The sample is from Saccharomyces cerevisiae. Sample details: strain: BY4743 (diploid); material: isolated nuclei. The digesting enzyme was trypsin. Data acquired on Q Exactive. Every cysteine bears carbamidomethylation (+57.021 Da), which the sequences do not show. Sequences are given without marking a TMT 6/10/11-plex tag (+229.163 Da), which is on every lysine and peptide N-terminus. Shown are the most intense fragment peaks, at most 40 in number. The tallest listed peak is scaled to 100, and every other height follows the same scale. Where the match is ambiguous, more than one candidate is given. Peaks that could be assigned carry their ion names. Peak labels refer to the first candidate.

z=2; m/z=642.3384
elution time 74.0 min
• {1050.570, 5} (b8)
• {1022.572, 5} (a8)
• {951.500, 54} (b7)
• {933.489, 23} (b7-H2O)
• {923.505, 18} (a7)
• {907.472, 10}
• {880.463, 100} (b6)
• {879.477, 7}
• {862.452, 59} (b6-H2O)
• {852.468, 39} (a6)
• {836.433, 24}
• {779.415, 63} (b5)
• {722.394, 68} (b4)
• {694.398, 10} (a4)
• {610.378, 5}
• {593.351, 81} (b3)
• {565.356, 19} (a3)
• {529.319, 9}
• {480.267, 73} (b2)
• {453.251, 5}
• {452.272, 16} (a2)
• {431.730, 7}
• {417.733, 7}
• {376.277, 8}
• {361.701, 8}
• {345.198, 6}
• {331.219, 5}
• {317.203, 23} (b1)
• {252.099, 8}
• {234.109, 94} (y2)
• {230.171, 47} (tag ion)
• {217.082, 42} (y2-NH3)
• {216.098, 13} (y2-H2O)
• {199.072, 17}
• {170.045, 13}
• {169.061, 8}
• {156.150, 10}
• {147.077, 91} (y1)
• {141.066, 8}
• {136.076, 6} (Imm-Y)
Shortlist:
- SYIEGTAVSQ, 99%
Mods: only the fixed ones
Precursor mass error: +1.1 ppm
Matched intensity: 85%
Backbone bonds with an ion: 9 of 9
Protein: Elongation factor 1-beta (EFB1, P32471)
Residues: 23-32
Precursor neutral mass: 1282.662 Da
Peptide ends: one end was not made by the enzyme
Residues whose order the peaks leave open: none